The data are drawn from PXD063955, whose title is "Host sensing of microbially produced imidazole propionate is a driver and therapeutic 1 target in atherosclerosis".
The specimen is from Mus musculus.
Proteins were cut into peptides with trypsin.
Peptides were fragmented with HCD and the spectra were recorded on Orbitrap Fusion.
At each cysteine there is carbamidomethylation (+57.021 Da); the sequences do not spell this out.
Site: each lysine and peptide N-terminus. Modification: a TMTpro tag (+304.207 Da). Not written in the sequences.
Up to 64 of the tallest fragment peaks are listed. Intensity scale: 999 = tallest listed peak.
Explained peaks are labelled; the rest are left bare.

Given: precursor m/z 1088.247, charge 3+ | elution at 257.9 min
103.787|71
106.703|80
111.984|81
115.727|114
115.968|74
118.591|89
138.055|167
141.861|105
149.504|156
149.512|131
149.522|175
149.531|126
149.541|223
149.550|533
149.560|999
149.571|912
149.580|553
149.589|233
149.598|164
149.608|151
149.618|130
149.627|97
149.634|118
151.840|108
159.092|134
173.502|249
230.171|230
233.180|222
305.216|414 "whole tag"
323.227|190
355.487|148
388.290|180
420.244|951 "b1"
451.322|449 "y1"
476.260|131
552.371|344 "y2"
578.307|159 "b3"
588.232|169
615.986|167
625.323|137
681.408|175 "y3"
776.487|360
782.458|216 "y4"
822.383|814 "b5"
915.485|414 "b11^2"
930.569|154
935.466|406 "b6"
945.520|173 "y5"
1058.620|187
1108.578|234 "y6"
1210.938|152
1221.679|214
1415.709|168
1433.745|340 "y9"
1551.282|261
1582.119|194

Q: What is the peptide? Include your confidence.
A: N[Deamidated]GTEDLPYAMKPIDYYTETK
Confidence: good, 90%
Alternative assignments: none

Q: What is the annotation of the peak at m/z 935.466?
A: m/z 935.466: b6, the first 6 residues (NGTEDL), charge 1+.

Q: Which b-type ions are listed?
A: b1, b3, b5, b6 and b11.